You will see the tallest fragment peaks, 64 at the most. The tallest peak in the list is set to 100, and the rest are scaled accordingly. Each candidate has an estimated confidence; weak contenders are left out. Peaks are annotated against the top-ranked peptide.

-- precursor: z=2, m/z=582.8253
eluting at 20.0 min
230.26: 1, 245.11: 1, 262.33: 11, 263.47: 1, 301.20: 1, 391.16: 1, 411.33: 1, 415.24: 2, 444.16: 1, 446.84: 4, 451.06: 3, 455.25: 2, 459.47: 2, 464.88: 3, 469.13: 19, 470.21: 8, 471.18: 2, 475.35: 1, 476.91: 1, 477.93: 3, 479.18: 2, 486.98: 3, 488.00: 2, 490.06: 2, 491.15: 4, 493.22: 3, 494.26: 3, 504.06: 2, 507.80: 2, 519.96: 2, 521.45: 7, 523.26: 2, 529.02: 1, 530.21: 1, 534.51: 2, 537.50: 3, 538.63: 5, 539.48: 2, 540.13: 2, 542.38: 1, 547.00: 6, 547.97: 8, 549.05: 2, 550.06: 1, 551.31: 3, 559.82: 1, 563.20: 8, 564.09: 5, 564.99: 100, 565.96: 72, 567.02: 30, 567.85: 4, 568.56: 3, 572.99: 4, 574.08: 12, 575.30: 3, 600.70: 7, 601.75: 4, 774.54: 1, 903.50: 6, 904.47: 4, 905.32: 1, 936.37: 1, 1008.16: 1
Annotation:
262.33 y2
564.99 y5
574.08 prec-18^2
903.50 b6
904.47 b6 M+1
Potential peptides:
- K[TMT6plex]LESSESR, 45%
Observed mass: 1163.636 Da

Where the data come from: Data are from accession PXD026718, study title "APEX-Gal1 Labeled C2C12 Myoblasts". Taxon: Mus musculus. Experimental condition: strain: C2C12; material: myoblast cells; treatment: APEX-galectin-1 proximity labeling; extract: streptavidin enrichment of biotinylated proteins. The proteins underwent trypsin digestion. Measured on Orbitrap Fusion (CID). Expect fragment mass errors of up to 0.5 m/z.